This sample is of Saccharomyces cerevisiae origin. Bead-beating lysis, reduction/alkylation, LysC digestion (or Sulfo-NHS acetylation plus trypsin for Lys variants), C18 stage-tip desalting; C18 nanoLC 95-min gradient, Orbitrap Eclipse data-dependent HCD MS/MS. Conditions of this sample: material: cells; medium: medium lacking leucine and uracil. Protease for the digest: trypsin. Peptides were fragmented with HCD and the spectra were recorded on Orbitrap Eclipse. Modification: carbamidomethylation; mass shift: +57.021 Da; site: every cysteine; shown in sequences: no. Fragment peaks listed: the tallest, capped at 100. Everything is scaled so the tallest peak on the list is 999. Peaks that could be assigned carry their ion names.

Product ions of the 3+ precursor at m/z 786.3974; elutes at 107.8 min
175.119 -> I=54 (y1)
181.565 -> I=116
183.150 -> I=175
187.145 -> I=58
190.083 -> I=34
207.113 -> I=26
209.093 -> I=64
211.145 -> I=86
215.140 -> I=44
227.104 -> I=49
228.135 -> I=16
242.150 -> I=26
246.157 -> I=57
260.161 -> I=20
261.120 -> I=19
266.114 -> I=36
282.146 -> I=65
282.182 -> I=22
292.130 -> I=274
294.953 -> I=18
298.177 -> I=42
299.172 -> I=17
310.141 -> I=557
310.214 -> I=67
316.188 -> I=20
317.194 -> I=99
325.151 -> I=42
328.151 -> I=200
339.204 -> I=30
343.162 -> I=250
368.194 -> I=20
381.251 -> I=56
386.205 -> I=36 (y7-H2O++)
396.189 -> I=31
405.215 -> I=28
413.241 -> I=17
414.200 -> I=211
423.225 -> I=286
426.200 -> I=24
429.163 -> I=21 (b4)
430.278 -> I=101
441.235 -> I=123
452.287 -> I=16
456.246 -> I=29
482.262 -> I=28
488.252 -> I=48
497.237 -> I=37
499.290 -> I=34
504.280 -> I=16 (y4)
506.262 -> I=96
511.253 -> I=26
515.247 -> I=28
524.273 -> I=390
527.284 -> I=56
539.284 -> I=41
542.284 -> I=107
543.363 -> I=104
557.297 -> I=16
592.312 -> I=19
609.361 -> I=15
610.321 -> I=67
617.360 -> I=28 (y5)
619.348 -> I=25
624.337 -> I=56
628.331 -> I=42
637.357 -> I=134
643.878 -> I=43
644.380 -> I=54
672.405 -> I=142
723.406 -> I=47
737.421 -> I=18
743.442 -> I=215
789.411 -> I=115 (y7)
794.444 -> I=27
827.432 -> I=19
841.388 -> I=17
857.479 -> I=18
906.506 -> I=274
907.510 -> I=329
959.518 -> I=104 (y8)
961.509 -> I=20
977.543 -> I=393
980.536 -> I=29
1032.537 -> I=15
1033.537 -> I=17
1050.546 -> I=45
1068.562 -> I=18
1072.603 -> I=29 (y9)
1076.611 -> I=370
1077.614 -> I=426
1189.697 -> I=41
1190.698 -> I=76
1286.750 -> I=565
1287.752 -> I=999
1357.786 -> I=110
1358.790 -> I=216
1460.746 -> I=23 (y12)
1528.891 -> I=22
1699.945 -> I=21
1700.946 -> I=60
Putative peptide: [Acetyl]-SSDPLQQVCDLIK[Acetyl]GDLSLER [90%]
Modified residues: acetylation on the N-terminus and acetylation on K13
Mass error: +5.2 ppm
Intensity explained: 4%
Source protein: Exocyst complex component SEC6 (SEC6, P32844)
Stretches of unproven order: S1-P4, L5-V8, C9-L11, G14-D15, S17-E19